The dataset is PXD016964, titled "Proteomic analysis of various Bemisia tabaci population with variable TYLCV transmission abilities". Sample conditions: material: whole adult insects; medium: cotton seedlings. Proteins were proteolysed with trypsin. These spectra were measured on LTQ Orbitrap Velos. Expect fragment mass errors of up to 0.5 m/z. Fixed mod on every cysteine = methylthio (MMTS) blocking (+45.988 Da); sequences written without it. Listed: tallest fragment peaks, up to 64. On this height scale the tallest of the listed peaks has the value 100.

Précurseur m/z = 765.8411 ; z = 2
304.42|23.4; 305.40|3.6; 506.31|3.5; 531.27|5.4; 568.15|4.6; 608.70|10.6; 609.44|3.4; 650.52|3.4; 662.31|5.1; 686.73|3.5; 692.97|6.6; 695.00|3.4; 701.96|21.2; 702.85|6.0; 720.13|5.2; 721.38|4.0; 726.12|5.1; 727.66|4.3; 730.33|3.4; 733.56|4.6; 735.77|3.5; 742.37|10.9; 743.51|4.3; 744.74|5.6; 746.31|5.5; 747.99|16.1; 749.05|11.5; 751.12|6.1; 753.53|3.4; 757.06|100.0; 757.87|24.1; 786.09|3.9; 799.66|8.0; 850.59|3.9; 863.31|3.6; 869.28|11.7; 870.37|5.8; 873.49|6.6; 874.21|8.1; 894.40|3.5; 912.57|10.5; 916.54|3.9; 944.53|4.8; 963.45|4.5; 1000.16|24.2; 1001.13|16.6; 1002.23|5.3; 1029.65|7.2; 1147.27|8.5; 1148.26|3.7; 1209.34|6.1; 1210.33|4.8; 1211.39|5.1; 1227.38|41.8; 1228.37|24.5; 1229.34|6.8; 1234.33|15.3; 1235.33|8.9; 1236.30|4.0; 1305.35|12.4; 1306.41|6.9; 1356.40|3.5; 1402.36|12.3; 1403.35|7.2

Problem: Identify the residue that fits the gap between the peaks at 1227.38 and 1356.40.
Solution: The residue matching the gap of 129.02 is glutamate (E), residue mass 129.04.

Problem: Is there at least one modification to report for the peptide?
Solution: No.

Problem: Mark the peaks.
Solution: 568.15 = y4, 869.28 = y7, 1000.16 = y8, 1147.27 = y9, 1234.33 = y10, 1305.35 = y11, 1402.36 = y12, 701.96 = y12(2+), 531.27 = b5, 662.31 = b6, 963.45 = b9, 1227.38 = b11, 1356.40 = b12, 751.12 = y6-NH3, 608.70 = y10-H2O(2+), 746.31 = b7-NH3, 1209.34 = b11-H2O, 757.06 = prec-H2O(2+), 870.37 = y7+i, 1001.13 = y8+i, 1148.26 = y9+i, 1228.37 = b11+i, 1235.33 = y10+i, 1306.41 = y11+i, 1403.35 = y12+i

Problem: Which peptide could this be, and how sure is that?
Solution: KPASFMTSICDER
Probability correct: 99%

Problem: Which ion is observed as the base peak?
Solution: The peak at m/z 757.06 is prec-H2O(2+): the whole peptide after loss of water.

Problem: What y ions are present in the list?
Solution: y4, y7, y8, y9, y10, y11 and y12.

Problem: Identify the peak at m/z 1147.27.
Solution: The peak at m/z 1147.27 comes from y9, that is, the last 9 residues (FMTSICDER), charge 1+.

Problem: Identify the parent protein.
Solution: ATP-citrate synthase (BEMITA_LOCUS6533, A0A7S5LK56), residues 822 to 834.